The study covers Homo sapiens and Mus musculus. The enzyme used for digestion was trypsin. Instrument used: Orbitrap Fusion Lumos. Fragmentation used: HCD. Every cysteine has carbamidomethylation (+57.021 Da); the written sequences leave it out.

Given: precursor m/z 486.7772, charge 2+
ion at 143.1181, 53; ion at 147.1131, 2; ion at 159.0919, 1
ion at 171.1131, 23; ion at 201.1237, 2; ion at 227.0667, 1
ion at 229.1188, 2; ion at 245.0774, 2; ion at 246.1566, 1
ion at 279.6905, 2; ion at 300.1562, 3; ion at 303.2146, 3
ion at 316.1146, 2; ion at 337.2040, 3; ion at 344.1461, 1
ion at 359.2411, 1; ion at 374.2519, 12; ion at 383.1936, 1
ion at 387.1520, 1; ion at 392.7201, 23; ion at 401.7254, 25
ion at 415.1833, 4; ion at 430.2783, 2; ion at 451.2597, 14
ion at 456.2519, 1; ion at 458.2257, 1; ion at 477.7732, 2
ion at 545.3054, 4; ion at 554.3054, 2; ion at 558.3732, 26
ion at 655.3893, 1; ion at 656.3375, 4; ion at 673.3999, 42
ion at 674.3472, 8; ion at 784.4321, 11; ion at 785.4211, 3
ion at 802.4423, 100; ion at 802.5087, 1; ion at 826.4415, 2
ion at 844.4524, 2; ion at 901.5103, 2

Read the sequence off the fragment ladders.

The precursor, m/z 486.7772 with charge state 2+, has neutral mass 971.540 Da.

Here is the y series, read from the C-terminus and starting from water plus a proton (19.018):
y1 147.1131: +128.0953 = K
y2 303.2146: +156.1015 = R
y3 374.2519: +71.0373 = A
y5 558.3732: +184.1213 = maybe A + L/I; order not shown
y6 673.3999: +115.0267 = D
y7 802.4423: +129.0424 = E
y8 901.5103: +99.0680 = V
Subtracting the last y ion from MH+: 71.04 = A

b ladder (N-terminus first), start = proton (1.007):
b2 171.1131: +170.1058 = maybe A + V, or G + L/I; order not shown
b3 300.1562: +129.0431 = E
b4 415.1833: +115.0271 = D
b? 826.4415: +411.2582 = residues not identified by this step
Delta (MH+ - H2O - last b): 128.10 = K

Putting the steps together: AVED[184.1213 Da]ARK. This is not a full sequence.

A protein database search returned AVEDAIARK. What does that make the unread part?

The gap of 184.1213 is AI, calculated 184.121.
Calculated mass 971.540 Da; observed 971.540 Da.

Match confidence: 0.99
Peak assignments:
802.44,y7
143.12,a2
673.40,y6
558.37,y5
401.73,y7 2+
171.11,b2
392.72,y7-H2O 2+
451.26,y8 2+
374.25,y3
784.43,y7-H2O
415.18,b4
300.16,b3
337.20,y6 2+
785.42,y7-NH3
303.21,y2
826.44,b8
279.69,y5 2+
229.12,int. VE
477.77,precursor-H2O 2+
245.08,int. ED
901.51,y8
316.11,int. EDA
147.11,y1
201.12,int. VE-CO
655.39,y6-H2O
227.07,int. ED-H2O
344.15,int. VED